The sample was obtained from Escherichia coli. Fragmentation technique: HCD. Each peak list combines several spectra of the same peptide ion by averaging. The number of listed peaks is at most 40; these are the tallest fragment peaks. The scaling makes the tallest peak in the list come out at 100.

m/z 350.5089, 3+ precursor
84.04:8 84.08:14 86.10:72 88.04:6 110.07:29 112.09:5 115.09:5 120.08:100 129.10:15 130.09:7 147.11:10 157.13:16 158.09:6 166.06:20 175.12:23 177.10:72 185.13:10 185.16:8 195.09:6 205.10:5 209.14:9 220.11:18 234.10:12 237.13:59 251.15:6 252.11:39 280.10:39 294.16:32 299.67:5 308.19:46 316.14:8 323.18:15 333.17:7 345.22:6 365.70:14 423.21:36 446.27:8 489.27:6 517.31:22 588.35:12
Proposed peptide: GFDDNRGLR
Posterior probability: 99%
Source protein: Exodeoxyribonuclease III (xthA, P09030)
Order taken from the database: G1-F2, N5-R6, G7-L8
Peak annotations: 175.12 = y(1), 345.22 = y(3), 308.19 = y(5)^2, 365.70 = y(6)^2, 423.21 = y(7)^2, 205.10 = b(2), 158.09 = y(1)-NH3, 299.67 = y(5)-NH3^2, 177.10 = a(2), 86.10 = Imm-L/I, 88.04 = Imm-D, 112.09 = Imm-R-NH3, 120.08 = Imm-F